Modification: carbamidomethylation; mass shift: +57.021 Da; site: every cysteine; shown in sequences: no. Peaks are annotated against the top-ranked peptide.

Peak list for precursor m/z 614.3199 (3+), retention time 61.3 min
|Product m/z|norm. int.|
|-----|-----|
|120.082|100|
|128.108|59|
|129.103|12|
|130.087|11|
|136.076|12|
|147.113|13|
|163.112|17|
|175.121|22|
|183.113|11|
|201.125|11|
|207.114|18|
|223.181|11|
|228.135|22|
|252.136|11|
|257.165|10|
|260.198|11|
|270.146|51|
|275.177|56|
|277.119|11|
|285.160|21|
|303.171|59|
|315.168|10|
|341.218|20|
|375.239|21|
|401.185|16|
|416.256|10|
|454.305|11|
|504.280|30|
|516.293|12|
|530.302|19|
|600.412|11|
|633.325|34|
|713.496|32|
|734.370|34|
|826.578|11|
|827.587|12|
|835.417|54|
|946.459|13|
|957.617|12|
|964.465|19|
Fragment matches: y1 = 175.121 | y3 = 375.239 | y4 = 504.280 | y5 = 633.325 | y6 = 734.370 | y7 = 835.417 | y8 = 964.465 | b2 = 303.171 | b3 = 416.256 | b5 = 530.302 | y8-H2O = 946.459 | b2-H2O = 285.160 | a1 = 128.108 | a2 = 275.177 | internal-LS-H2O = 183.113 | internal-LS = 201.125 | internal-IGG = 228.135 | internal-FE = 277.119 | internal-GGLS = 315.168 | internal-IGGL = 341.218 | imm F = 120.082
Candidates:
1. (+42.01)-LFIGGLSFETTEESLR [85%]
2. none of these [15%]
Elemental formula: C83H129N19O28
Monoisotopic mass: 1839.9254 Da
Bond coverage: 10 of 15
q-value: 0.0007
Source protein: Heterogeneous nuclear ribonucleoproteins A2/B1 (HNRNPA2B1, P22626)
Residues: 23-38
Organism: Homo sapiens
Observed mass: 1839.938 Da
Residues the ladder does not order: L1-F2, L6-F8, S14-L15

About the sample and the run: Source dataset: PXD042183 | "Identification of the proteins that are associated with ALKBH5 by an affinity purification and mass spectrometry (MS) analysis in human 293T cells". The sample was obtained from Homo sapiens. Affinity purification-mass spectrometry to identify proteins interacting with the m6A demethylase ALKBH5. HA-tagged ALKBH5 was expressed in human 293T cells, and nuclear extracts were purified with anti-HA antibody. Recorded for this sample: strain: HEK293T; material: nuclear extract; genotype: overexpression of HA-tagged ALKBH5; treatment: anti-HA affinity purification (bait HA-ALKBH5); medium: DMEM with 10% fetal bovine serum; extract: anti-HA immunoprecipitate, in-gel. The protease here was trypsin. Instrument = Q Exactive; fragmentation = HCD.